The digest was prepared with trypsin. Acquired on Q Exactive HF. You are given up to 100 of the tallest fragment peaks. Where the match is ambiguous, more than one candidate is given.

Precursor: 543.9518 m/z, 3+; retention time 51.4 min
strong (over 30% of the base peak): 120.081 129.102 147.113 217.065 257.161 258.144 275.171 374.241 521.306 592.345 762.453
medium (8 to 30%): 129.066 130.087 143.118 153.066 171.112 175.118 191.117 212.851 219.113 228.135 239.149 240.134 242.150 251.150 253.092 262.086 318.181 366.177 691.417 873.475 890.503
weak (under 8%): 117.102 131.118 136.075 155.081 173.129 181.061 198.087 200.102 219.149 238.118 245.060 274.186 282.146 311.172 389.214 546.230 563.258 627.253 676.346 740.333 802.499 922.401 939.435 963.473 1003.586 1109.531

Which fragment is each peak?
147.113 y1, 275.171 y2, 374.241 y3, 521.306 y4, 592.345 y5, 691.417 y6, 762.453 y7, 890.503 y8, 1003.586 y9, 262.086 b2, 627.253 b5, 740.333 b6, 939.435 b8, 1109.531 b10, 129.102 y1-H2O, 130.087 y1-NH3, 257.161 y2-H2O, 258.144 y2-NH3, 873.475 y8-NH3, 198.087 b2-CH4SO, 245.060 b2-NH3, 311.172 b3-CH4SO, 563.258 b5-CH4SO, 922.401 b8-NH3, 143.118 int(AV-CO), 171.112 int(AV), 191.117 int(AF-CO), 200.102 int(QA), 219.113 int(AF), 228.135 int(NL), 242.150 int(LQ), 251.150 int(HL), 253.092 int(DH), 318.181 int(VAF), 366.177 int(LDH), 120.081 imm F

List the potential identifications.
* M[+15.9949]NLDHLQAVAFVQK, probability 99%

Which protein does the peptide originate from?
Triosephosphate isomerase (tpiA, A0A147EZX5, Microbacterium testaceum), residues 15 to 28 (shared; other genes: 1).

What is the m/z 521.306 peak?
The peak at m/z 521.306 is y4: the last 4 residues (FVQK), charge 1+.

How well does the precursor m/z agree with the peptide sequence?
Since the calculated m/z is 543.9521, the error works out to -0.5 ppm.